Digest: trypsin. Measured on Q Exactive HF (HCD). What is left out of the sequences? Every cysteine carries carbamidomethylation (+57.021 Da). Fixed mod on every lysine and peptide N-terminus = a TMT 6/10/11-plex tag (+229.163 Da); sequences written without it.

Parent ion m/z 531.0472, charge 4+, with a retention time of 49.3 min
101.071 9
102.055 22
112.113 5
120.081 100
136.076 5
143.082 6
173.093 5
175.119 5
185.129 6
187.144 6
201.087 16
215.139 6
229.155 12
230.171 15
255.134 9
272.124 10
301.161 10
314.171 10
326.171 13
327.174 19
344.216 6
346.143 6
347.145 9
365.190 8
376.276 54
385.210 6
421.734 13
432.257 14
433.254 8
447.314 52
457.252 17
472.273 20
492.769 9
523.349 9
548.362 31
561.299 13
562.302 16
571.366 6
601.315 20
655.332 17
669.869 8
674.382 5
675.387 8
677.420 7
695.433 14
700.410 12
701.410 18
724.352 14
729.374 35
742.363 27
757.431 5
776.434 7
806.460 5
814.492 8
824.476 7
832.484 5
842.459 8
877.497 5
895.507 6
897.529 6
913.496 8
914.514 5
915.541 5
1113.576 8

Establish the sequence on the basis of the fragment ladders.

For precursor m/z 531.0472 and charge 4+: neutral mass 2120.160 Da.

From the C-terminus, the y series, with water plus one proton (19.018) as its origin:
y1 376.276: +357.258 = K(+229.16)
y2 447.314: +71.038 = A
y3 548.362: +101.048 = T
y4 695.433: +147.071 = F
y5 824.476: +129.043 = E
y6 895.507: +71.031 = A
Last y -> MH+ (whole peptide): 1225.66 = an open gap

b series from the N-terminal end, starting value H+ (1.007):
b1 344.216: +343.209 = N with the terminal +229.16
b2 472.273: +128.057 = Q
b3 601.315: +129.042 = E
b4 729.374: +128.059 = Q
b5 842.459: +113.085 = L/I
b6 913.496: +71.037 = A
b8 1113.576: +200.080 = possibly A + E

The complement of y 895.507 lies 113.09 from b 1113.576: L/I

The steps fix NQEQLA[gap 200.080]LAEFTAK, where a mass stands for residues that they leave open. Any L could be I.

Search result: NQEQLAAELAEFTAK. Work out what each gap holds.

Gap 200.080 -> AE (200.080)
Peptide mass: 2120.152 Da (calculated).

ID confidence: very strong
Fragment assignments:
ion	m/z
y(1)	376.276
y(2)	447.314
y(3)	548.362
y(4)	695.433
y(5)	824.476
y(6)	895.507
b(1)	344.216
b(2)	472.273
b(3)	601.315
b(4)	729.374
b(5)	842.459
b(6)	913.496
b(8)	1113.576
y(4)-H2O	677.420
y(5)-H2O	806.460
y(6)-H2O	877.497
internal-AA	143.082
internal-TA	173.093
internal-LA	185.129
internal-AE	201.087
internal-AAE	272.124
internal-AEL	314.171
internal-LAAE	385.210
Q immonium	101.071
E immonium	102.055
F immonium	120.081
cleaved tag	230.171
Probable second peptide in the scan: LLDELTLEGVTR, 3+, precursor 529.98. Ions: y(1) 175.119, y(4) 432.257, y(5) 561.299, b(3) 571.366, y(6) 674.382, b(4) 700.410